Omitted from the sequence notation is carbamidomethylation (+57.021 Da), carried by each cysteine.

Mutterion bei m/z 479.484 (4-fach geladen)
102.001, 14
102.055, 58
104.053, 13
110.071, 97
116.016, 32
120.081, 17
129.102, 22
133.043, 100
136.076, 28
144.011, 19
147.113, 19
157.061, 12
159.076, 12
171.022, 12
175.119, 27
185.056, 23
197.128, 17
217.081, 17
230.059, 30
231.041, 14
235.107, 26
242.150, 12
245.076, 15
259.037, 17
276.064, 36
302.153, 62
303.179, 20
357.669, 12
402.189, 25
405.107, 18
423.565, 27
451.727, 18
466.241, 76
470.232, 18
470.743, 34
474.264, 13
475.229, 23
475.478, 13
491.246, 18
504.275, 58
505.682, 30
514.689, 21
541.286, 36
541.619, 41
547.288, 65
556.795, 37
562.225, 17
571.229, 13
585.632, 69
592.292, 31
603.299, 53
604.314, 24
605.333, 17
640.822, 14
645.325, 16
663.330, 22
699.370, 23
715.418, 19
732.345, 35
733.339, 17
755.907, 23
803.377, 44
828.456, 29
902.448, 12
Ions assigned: y1 = 175.119, y2 = 303.179, y3 = 466.241, y4 = 603.299, y4^2 = 302.153, y5 = 732.345, y6 = 803.377, y6^2 = 402.189, y7 = 902.448, y7^2 = 451.727, y9^2 = 556.795, y10^3 = 423.565, y11^2 = 699.370, y12^2 = 755.907, y12^3 = 504.275, y13^3 = 547.288, y14^3 = 585.632, b2 = 276.064, b3 = 405.107, b10^2 = 592.292, y5-18^2 = 357.669, a1 = 133.043, precursor-17^4 = 475.229, DE-28 internal = 217.081, DE internal = 245.076, immonium E = 102.055, immonium H = 110.071, immonium Y = 136.076, precursor-17^4 M+1 = 475.478
Possible identities:
1. CDELERPLVAEHYQR 0.99
Modifications: only the fixed ones; Formula: C81H127N25O27S; Explained intensity: 61%; Backbone bonds with an ion: 13 of 14; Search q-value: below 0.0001; Stretches of unproven order: P7-L8

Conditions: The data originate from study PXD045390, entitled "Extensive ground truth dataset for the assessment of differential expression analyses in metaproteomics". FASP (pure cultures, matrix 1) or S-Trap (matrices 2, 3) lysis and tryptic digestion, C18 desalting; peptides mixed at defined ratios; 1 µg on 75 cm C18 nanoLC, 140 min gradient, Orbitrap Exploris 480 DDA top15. The protease used was trypsin. Instrument and fragmentation method: Orbitrap Exploris 480, HCD.